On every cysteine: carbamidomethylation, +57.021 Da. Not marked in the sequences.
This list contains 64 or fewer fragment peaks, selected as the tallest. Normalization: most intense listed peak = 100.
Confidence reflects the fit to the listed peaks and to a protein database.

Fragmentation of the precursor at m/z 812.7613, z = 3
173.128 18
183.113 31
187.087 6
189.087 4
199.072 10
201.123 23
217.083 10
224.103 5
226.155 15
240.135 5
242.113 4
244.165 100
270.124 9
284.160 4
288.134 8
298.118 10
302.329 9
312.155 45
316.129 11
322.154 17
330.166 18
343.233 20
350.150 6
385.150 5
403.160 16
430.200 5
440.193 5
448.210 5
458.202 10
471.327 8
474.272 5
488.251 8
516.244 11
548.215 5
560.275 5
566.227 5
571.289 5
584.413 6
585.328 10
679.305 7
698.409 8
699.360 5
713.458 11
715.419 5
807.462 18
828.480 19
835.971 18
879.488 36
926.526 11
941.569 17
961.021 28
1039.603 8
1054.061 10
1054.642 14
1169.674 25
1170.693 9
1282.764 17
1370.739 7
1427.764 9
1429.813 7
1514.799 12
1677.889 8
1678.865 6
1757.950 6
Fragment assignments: {"244.165": "y(2) +PK", "343.233": "y(3) +V", "471.327": "y(4) +K", "584.413": "y(5) +L", "713.458": "y(6) +E", "828.480": "y(7) +D", "941.569": "y(8) +L", "1054.642": "y(9) +L", "1169.674": "y(10) +D", "1282.764": "y(11) +L", "1429.813": "y(12) +F", "715.419": "y(12)^2+", "807.462": "y(14)^2+ +PS", "835.971": "y(15)^2+ +G", "1757.950": "y(16) +S", "879.488": "y(16)^2+", "961.021": "y(17)^2+ +Y", "1054.061": "y(18)^2+ +W", "201.123": "b(2) +LS", "330.166": "b(3) +E", "516.244": "b(4) +W", "679.305": "b(5) +Y", "226.155": "y(2)-H2O", "183.113": "b(2)-H2O", "312.155": "b(3)-H2O", "173.128": "a(2)", "488.251": "a(4)", "189.087": "internal SE-CO", "199.072": "internal SE-H2O", "217.083": "internal SE", "224.103": "internal SGP-H2O", "242.113": "internal SGP", "288.134": "internal EW-CO", "298.118": "internal EW-H2O", "316.129": "internal EW", "322.154": "internal WY-CO", "350.150": "internal WY", "385.150": "internal SEW-H2O", "403.160": "internal SEW", "560.275": "internal PSFLD", "566.227": "internal SEWY"}
Peptide call: LSEWYSGPSFLDLLDELKVPK (very strong, 99%)
Mods: none; Molecular formula: C115H174N24O34; Calculated monoisotopic mass: 2435.2624 Da; Precursor error: -0.1 ppm; Backbone bonds with an ion: 17 of 20; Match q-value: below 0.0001; Precursor neutral mass: 2435.262 Da; Order not shown by the fragments: L1-S2, P8-S9, P20-K21

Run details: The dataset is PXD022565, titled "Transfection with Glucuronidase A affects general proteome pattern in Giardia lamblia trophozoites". In terms of species, the sample is from Giardia duodenalis assemblage B. The sample: strain: WBC6; material: trophozoites; genotype: wild type (untransfected); medium: modified TYI-S-33. The enzyme used for digestion was trypsin. Instrument: Q Exactive HF; fragmentation: HCD.